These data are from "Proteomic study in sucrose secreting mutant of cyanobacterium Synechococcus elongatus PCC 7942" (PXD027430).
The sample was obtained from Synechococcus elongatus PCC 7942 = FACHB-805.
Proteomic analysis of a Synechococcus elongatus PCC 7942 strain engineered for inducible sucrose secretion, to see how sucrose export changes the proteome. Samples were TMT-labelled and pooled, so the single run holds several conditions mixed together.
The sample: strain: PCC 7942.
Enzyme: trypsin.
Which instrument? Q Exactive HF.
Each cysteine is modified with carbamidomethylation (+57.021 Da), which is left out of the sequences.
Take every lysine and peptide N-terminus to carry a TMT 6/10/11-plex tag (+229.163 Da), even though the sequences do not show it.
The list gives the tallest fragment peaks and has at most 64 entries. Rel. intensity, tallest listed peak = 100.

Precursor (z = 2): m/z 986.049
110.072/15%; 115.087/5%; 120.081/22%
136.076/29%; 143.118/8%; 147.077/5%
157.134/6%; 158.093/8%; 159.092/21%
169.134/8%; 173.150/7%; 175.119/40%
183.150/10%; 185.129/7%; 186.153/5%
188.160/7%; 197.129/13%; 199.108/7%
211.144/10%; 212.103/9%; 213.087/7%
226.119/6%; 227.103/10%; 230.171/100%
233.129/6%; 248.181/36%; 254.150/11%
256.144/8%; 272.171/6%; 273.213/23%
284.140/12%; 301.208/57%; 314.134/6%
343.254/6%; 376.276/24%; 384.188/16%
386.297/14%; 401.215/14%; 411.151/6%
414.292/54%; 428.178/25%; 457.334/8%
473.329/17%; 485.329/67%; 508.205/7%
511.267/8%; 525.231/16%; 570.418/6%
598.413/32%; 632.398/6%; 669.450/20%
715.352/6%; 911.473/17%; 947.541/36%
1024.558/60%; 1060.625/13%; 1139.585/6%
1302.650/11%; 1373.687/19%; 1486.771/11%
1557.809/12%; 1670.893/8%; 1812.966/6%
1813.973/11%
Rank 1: ALAIAYDLPVWQPER
Est. probability: 99%
Calculated monoisotopic mass: 1970.0828 Da; Explained intensity: 72%; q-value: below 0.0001; Protein match: Methionyl-tRNA formyltransferase (fmt, Q31LC9); Residues: 51-65; Organism: Synechococcus elongatus; Measured neutral mass: 1970.083 Da; Order taken from the database: P9-V10, W11-Q12, P13-E14
Fragment matches: Y immonium (136.076); LA-CO internal (157.134); y1-NH3 (158.093); W immonium (159.092); PV-CO internal (169.134); y1 (175.119); LP-CO internal (183.150); LA internal (185.129); PV internal (197.129); PE-CO internal (199.108); LP internal (211.144); QP internal (226.119); PE internal (227.103); cleaved tag (230.171); a1 (273.213); b1 (301.208); y3-NH3 (384.188); a2 (386.297); y3 (401.215); b2 (414.292); a3 (457.334); b3 (485.329); y4-H2O (511.267); a4 (570.418); b4 (598.413); b5 (669.450); y5 (715.352); y7 (911.473); b7 (947.541); y8 (1024.558); b8 (1060.625); y9 (1139.585); y10 (1302.650); y11 (1373.687); y12 (1486.771); y13 (1557.809); y14 (1670.893)